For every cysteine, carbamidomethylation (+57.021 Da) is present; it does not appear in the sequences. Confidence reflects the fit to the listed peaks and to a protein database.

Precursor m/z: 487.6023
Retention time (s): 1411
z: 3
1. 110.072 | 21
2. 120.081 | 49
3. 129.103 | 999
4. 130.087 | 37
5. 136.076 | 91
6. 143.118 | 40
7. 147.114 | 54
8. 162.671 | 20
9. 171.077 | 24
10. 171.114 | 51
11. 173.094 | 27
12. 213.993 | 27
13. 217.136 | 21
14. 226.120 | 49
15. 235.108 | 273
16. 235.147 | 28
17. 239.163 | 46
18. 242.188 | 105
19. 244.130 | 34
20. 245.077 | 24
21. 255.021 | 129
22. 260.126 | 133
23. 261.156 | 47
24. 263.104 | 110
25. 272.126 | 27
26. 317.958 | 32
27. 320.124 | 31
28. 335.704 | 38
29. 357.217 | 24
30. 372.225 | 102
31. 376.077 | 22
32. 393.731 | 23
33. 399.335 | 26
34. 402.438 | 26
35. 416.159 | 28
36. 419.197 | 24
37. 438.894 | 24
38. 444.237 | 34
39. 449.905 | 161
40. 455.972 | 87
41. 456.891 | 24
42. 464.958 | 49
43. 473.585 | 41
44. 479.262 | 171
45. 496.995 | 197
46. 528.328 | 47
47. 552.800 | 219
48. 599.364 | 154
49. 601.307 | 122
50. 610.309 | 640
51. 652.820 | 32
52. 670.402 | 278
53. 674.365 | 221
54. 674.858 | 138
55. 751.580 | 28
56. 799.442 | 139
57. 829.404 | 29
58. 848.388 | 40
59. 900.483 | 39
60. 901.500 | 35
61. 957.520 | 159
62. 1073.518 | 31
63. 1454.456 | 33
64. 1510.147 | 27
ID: LKDFGTEAARPQK - 0.99
Modified residues: none
Calculated monoisotopic mass: 1459.7783 Da
Explained intensity: 71%
Species: Homo sapiens
Observed mass: 1459.785 Da
Ion assignments: 120.081 = imm. F, 129.103 = y(1)-H2O, 130.087 = y(1)-NH3, 147.114 = y(1), 226.120 = PQ internal, 235.108 = DF-CO internal, 242.188 = b(2), 244.130 = b(4)-NH3^2, 263.104 = DF internal, 272.126 = EAA internal, 320.124 = DFG internal, 335.704 = y(6)^2, 357.217 = b(3), 372.225 = y(3), 449.905 = y(12)^3, 479.262 = y(9)^2, 528.328 = y(4), 552.800 = y(10)^2, 599.364 = y(5), 601.307 = y(11)-H2O^2, 610.309 = y(11)^2, 670.402 = y(6), 674.365 = y(12)^2, 799.442 = y(7), 900.483 = y(8), 957.520 = y(9)

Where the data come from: Sample organism: Homo sapiens. Acquired with HCD fragmentation.